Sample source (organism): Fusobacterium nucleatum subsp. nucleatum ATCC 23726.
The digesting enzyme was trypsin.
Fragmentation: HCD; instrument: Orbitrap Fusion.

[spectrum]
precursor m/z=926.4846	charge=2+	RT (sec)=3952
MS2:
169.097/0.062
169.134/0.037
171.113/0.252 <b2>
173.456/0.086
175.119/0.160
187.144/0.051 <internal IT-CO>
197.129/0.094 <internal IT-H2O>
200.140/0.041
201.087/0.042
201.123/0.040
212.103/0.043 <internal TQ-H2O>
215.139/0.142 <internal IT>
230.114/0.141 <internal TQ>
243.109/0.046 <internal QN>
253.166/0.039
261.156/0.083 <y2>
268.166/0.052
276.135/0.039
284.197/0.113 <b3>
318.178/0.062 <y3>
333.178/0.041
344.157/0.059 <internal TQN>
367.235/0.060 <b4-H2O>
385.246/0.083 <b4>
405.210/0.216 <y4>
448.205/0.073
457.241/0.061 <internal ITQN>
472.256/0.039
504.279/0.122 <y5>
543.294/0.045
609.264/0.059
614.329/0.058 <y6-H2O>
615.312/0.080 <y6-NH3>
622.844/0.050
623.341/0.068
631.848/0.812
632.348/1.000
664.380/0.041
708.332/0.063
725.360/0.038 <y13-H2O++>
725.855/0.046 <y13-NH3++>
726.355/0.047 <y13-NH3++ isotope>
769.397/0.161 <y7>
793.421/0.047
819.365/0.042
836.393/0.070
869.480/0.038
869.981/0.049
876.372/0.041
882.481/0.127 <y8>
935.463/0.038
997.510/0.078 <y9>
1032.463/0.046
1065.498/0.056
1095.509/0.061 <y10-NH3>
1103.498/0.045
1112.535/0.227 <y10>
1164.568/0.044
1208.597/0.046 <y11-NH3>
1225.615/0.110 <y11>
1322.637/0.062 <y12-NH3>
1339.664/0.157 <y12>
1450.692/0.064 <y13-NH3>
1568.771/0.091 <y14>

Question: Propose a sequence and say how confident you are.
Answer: AVITQNIDDLHQVSGNK (confidence 99%)

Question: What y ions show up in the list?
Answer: y2, y3, y4, y5, y7, y8, y9, y10, y11, y12 and y14.

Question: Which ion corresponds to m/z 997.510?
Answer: The peak at m/z 997.510 belongs to y9, i.e. the last 9 residues (DLHQVSGNK), charge 1+.

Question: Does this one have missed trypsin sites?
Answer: No.